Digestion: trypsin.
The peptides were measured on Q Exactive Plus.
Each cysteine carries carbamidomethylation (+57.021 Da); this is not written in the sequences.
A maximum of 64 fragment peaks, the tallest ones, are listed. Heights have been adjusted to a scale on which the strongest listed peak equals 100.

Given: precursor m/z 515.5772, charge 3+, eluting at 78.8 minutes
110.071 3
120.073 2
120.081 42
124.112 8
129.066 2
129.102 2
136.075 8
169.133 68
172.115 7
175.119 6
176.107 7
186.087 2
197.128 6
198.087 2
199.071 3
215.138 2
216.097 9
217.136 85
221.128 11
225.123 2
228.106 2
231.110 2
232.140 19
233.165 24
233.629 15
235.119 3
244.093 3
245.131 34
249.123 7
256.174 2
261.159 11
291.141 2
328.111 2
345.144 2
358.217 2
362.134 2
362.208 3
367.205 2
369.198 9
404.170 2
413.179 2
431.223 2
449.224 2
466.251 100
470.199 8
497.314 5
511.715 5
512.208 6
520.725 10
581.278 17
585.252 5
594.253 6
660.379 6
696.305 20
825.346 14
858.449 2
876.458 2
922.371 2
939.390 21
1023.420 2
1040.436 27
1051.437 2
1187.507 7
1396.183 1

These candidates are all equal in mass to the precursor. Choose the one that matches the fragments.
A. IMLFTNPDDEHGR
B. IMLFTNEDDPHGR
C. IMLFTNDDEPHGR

IMLFTNEDDPHGR, option B.

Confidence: almost certain, 99%
Ion assignments: 466.25 y4, 217.14 a2, 120.08 immonium F, 245.13 b2, 1040.44 y9, 233.17 LF-CO internal, 939.39 y8, 696.31 y6, 232.14 y2, 581.28 y5, 233.63 y4^2, 825.35 y7, 221.13 FT-CO internal, 261.16 LF internal, 520.73 y9^2, 216.10 TN internal, 369.20 y3, 470.20 y8^2, 1187.51 y10, 249.12 FT internal, 594.25 y10^2, 175.12 y1, 512.21 y9-NH3^2, 511.72 y9-H2O^2, 585.25 y10-H2O^2, 362.21 LFT internal, 244.09 NE internal, 235.12 PH internal, 110.07 immonium H, 413.18 y7^2, 922.37 y8-NH3, 449.22 y4-NH3, 328.11 DDP internal, 404.17 y7-H2O^2, 1023.42 y9-NH3, 198.09 TN-H2O internal, 358.22 b3, 231.11 FT-H2O internal, 291.14 y5^2